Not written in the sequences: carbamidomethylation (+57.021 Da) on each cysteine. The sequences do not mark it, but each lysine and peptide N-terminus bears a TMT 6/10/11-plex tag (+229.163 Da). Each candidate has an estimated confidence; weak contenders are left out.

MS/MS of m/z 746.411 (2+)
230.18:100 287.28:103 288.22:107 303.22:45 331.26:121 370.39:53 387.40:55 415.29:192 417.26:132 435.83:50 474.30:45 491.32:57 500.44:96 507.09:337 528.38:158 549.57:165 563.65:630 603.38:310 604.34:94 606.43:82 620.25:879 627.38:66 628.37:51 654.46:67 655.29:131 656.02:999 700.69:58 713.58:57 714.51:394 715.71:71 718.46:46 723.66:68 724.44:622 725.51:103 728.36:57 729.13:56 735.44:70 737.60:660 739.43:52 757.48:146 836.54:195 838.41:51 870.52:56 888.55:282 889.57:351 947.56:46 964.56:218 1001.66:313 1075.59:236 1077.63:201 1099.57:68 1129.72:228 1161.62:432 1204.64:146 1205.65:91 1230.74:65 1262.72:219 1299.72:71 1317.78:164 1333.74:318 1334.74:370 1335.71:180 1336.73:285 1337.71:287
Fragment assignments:
b1: 287.28
a2: 387.40
b2: 415.29
y4-NH3: 474.30
y4: 491.32
a3: 500.44
b3: 528.38
y10++: 603.38
y6-NH3: 718.46
y6: 735.44
p-H2O++: 737.60
b5-H2O: 739.43
b5: 757.48
y7: 836.54
b6-H2O: 870.52
b6: 888.55
y8-NH3: 947.56
y8: 964.56
b7: 1001.66
y9: 1077.63
b8: 1129.72
y10: 1205.65
b9: 1230.74
b10-H2O: 1299.72
b10: 1317.78
Call: GQLQTMLQTSR
Confidence: secure
Intensity explained: 31%; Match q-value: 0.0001; From protein: Centrobin (CNTROB, Q8N137); Residues: 104-114; Organism: Homo sapiens; Residues whose order the peaks leave open: none

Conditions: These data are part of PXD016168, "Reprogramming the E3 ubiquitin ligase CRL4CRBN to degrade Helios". Sample organism: Homo sapiens. Experimental condition: run type: fraction series; strain: Jurkat; material: cells; health: T-cell acute lymphoblastic leukemia cell line; time: 4 hours; tmt channels: vehicle (DMSO) x3, ALV1 1 µM, ALV2 1 µM; fraction: 10. The proteins underwent trypsin digestion. Precursors were fragmented using CID; instrument: Orbitrap Fusion Lumos. Low-resolution MS/MS; allow 0.5 m/z on fragment masses.